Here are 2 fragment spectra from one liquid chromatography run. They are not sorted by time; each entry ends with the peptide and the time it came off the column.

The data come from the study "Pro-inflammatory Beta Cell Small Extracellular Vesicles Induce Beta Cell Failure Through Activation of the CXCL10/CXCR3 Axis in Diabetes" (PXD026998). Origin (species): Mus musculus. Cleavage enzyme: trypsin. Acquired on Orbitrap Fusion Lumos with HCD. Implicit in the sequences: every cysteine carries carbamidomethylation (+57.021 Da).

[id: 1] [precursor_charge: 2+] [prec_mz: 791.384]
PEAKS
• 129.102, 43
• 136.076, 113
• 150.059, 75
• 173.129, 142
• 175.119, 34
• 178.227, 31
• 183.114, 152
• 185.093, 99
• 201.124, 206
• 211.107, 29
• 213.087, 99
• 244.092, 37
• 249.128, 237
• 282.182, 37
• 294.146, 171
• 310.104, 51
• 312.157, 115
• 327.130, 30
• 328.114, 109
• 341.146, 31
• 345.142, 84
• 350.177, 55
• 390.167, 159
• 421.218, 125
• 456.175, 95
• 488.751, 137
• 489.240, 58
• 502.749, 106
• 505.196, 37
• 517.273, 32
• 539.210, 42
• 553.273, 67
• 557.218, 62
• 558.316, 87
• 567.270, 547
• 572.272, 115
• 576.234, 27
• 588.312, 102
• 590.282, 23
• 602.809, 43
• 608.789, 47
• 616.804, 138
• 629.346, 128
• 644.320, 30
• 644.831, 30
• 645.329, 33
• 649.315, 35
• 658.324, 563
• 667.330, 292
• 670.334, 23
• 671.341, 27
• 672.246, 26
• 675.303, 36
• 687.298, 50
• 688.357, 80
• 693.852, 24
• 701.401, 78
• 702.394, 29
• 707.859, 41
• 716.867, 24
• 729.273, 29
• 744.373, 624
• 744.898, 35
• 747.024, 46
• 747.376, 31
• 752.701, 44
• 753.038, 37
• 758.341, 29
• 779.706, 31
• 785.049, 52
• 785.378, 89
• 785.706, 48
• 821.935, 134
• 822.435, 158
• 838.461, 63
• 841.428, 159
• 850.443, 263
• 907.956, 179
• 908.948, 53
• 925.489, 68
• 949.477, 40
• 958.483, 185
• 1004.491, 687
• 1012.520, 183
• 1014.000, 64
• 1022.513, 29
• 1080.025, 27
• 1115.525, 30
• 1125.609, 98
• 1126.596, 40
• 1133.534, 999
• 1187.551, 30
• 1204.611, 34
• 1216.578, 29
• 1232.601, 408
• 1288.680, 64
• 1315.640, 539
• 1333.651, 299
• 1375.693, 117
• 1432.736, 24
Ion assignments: y1 +M (150.059); y2 +V (249.128); y3 +T (350.177); b6 (629.346); b7 +D (744.373); b8 +P (841.428); b8²⁺ (421.218); b9 +Y (1004.491); b9²⁺ (502.749); b10 +E (1133.534); b10²⁺ (567.270); b11 +V (1232.601); b11²⁺ (616.804); b12 +T (1333.651); b12²⁺ (667.330); b13²⁺ +V (716.867); b3-NH3 (282.182); b10-H2O (1115.525); b12-H2O (1315.640); b12-H2O²⁺ (658.324); b13-H2O²⁺ (707.859); a11 (1204.611); VT-CO internal (173.129); VT-H2O internal (183.114); DP-CO internal (185.093); VT internal (201.124); DP internal (213.087); PYE internal (390.167); PYEV internal (489.240); DPYE internal (505.196); PYEVT internal (590.282); imm. Y (136.076)
Rank 1: KGICVADPYEVTVM
Estimated probability: 90%
Lower-ranked matches: none
RT: 73.1 min

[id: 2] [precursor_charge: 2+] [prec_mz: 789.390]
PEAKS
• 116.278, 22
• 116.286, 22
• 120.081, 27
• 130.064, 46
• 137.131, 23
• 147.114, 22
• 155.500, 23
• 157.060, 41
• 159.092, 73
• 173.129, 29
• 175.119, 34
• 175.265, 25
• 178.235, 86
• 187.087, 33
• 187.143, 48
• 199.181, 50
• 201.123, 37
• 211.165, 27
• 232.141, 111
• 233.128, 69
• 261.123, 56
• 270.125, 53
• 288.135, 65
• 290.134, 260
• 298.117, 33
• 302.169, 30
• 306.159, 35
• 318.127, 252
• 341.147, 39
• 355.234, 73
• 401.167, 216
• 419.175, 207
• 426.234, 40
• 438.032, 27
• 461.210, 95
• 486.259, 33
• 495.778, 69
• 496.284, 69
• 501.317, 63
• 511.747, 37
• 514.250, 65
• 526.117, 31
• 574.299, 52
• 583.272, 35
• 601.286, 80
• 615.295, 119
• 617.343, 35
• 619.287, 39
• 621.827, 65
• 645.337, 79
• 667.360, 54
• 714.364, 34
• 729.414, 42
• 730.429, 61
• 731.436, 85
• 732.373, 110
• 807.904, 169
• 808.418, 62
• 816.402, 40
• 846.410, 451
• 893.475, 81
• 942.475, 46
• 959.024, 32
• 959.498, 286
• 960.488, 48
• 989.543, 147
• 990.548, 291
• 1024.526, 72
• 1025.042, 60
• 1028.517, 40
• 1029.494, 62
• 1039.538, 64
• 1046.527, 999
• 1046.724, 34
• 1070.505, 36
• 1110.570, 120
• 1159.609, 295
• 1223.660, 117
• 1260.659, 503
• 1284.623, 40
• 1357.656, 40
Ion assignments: y1 +R (175.119); y2 +G (232.141); y4 +ND (461.210); y5 +I (574.299); y6 +A (645.337); y9 +INS (959.498); y10 +S (1046.527); y11 +I (1159.609); y12 +T (1260.659); b2 +MW (318.127); b3 +T (419.175); b5 +IS (619.287); b6 +I (732.373); b7 +N (846.410); y9-NH3 (942.475); y10-H2O (1028.517); y10-NH3 (1029.494); y12-H2O²⁺ (621.827); b3-H2O (401.167); b4-H2O (514.250); b5-H2O (601.286); b6-H2O (714.364); a2 (290.134); IS-CO internal (173.129); IS internal (201.123); WT-H2O internal (270.125); WT internal (288.135); imm. W (159.092)
Rank 1: MWTISINSAINDGR
Estimated probability: 99%
Lower-ranked matches: none
RT: 78.9 min